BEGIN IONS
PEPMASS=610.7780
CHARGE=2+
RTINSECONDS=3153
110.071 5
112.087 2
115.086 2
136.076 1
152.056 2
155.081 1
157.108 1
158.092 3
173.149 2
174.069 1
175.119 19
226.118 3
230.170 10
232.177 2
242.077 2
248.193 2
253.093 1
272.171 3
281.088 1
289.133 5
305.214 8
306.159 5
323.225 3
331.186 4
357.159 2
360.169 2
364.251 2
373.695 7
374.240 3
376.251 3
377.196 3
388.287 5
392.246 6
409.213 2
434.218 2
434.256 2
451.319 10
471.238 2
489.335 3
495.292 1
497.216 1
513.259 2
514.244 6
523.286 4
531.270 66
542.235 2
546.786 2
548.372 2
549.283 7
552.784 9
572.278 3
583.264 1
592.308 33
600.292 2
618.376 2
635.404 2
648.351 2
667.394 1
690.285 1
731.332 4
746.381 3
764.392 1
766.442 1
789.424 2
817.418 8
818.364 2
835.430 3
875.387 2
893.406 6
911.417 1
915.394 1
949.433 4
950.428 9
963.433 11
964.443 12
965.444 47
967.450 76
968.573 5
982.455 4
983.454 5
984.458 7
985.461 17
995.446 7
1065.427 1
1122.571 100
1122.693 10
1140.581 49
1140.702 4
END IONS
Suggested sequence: [TMTpro]-SMS[Phospho]PGAMR
Certainty: confident
Monoisotopic mass: 1219.5415 Da
Precursor error: -0.1 ppm
Neutral mass: 1219.541 Da
Stretches of unproven order: none
Annotated peaks:
  175.119 y1
  306.159 y2
  377.196 y3
  434.218 y4
  531.270 y5
  392.246 b1
  523.286 b2
  690.285 b3
  915.394 b6
  157.108 y1-H2O
  158.092 y1-NH3
  289.133 y2-NH3
  360.169 y3-NH3
  514.244 y5-NH3
  600.292 y6-H3PO4
  731.332 y7-H3PO4
  592.308 b3-H3PO4
  746.381 b5-H3PO4
  817.418 b6-H3PO4
  364.251 a1
  495.292 a2
  226.118 int(PGA)
  357.159 int(PGAM)
  112.087 Imm-R-NH3
  305.214 tag ion

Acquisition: Sampled organism(s): Mus musculus. Experimental condition: material: chondrocytes; extract: phosphopeptide enriched (Fe-NTA); fraction: 04. Cleaved with trypsin. For these measurements the instrument was Orbitrap Fusion Lumos.